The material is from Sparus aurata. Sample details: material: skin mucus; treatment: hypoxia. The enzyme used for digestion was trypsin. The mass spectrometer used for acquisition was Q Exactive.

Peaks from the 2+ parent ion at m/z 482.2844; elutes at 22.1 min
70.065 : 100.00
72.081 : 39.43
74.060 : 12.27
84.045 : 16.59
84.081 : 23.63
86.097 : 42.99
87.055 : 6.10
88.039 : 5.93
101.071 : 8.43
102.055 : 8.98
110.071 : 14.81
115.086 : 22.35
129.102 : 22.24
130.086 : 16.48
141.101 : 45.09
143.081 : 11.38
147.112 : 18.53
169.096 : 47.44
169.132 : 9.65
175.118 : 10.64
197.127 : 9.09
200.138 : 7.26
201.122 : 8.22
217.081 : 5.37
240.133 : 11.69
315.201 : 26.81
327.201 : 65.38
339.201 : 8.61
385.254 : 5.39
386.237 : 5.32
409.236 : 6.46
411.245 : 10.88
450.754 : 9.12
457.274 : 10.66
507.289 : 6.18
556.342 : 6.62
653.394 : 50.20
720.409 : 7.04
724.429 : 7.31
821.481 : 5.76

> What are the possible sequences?
* VAPAPAAAPAK	99%

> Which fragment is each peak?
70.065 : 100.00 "imm P"
72.081 : 39.43 "imm V"
74.060 : 12.27 "?"
84.045 : 16.59 "?"
84.081 : 23.63 "imm K-NH3"
86.097 : 42.99 "?"
87.055 : 6.10 "?"
88.039 : 5.93 "?"
101.071 : 8.43 "?"
102.055 : 8.98 "?"
110.071 : 14.81 "?"
115.086 : 22.35 "?"
129.102 : 22.24 "y1-H2O"
130.086 : 16.48 "y1-NH3"
141.101 : 45.09 "?"
143.081 : 11.38 "?"
147.112 : 18.53 "y1"
169.096 : 47.44 "?"
169.132 : 9.65 "?"
175.118 : 10.64 "?"
197.127 : 9.09 "?"
200.138 : 7.26 "y2-H2O"
201.122 : 8.22 "y2-NH3"
217.081 : 5.37 "?"
240.133 : 11.69 "internal APA"
315.201 : 26.81 "y3"
327.201 : 65.38 "?"
339.201 : 8.61 "b4"
385.254 : 5.39 "?"
386.237 : 5.32 "y4"
409.236 : 6.46 "?"
411.245 : 10.88 "?"
450.754 : 9.12 "?"
457.274 : 10.66 "y5"
507.289 : 6.18 "b6"
556.342 : 6.62 "?"
653.394 : 50.20 "?"
720.409 : 7.04 "?"
724.429 : 7.31 "?"
821.481 : 5.76 "?"

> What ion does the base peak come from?
mz=70.065; ion=imm P; description=the immonium ion of proline

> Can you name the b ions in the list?
b4 and b6.

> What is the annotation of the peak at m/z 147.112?
The signal at m/z 147.112 is annotated y1: the last residue (K), charge 1+.